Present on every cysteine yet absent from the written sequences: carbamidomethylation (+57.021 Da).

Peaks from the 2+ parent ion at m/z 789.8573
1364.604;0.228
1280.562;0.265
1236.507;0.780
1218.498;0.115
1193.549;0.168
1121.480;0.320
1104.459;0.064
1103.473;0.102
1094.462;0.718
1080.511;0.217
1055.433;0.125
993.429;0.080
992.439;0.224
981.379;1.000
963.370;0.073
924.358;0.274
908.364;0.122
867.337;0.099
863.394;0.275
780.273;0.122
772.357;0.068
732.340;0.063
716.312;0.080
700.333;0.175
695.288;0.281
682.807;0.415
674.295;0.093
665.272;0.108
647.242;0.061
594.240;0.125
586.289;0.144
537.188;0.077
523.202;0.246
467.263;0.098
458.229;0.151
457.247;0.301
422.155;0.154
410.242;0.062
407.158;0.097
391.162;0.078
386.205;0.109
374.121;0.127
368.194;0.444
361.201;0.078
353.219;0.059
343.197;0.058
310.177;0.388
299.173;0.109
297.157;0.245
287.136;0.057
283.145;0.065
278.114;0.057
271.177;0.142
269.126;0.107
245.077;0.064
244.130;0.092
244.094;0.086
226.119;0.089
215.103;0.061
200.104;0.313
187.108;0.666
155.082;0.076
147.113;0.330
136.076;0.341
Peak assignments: -
Candidate peptides: none found
Precursor neutral mass: 1577.700 Da

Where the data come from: Sample details: organism: Pseudodiploria clivosa; material: coral nubbin (tissue with skeleton). Digestion of the proteins employed trypsin. The data come from Orbitrap Fusion Lumos.